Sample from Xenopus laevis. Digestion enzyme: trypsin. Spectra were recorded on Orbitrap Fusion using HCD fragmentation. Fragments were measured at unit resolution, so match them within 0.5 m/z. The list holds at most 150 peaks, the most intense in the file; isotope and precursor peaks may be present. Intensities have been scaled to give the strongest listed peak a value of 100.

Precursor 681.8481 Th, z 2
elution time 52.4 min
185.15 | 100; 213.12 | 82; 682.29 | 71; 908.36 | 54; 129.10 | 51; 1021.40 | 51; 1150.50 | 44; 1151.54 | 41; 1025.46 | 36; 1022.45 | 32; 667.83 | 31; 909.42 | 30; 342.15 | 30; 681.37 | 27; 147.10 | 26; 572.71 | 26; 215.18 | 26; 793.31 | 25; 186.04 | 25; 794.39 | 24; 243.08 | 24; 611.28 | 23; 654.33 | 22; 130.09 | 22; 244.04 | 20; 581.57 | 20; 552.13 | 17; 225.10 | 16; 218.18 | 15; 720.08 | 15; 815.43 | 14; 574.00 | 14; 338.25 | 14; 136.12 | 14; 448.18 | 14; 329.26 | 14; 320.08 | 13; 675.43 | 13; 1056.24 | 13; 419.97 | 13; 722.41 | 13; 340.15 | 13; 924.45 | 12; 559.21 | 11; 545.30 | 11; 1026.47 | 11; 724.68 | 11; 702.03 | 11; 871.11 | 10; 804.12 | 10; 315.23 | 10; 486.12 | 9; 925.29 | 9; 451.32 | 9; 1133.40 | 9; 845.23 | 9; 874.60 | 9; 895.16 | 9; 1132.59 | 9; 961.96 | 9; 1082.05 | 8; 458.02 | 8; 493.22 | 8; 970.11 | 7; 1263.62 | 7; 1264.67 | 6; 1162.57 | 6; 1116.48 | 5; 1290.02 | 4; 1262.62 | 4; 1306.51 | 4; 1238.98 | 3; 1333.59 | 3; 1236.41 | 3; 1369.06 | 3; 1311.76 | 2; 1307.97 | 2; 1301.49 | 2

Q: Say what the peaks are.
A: 147.10 is y1 +K; 218.18 is y2 +A; 722.41 is y6; 793.31 is y7 +A; 908.36 is y8 +D; 1021.40 is y9 +L; 1150.50 is y10 +E; 1263.62 is y11 +L; 213.12 is b2 +VL; 342.15 is b3 +E; 129.10 is y1-H2O; 185.15 is a2; 909.42 is y8 isotope; 1022.45 is y9 isotope; 1264.67 is y11 isotope

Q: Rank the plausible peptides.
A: VLELDANNFEAK [high, 99%]

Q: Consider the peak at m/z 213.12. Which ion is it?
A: The ion observed at m/z 213.12 is b2. It represents the first 2 residues (VL), charge 1+.

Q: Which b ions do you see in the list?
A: b2 and b3.

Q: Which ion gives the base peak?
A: For m/z 185.15, the assignment is a2: the first 2 residues (VL), charge 1+, minus CO.

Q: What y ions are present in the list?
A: y1, y2, y6, y7, y8, y9, y10 and y11.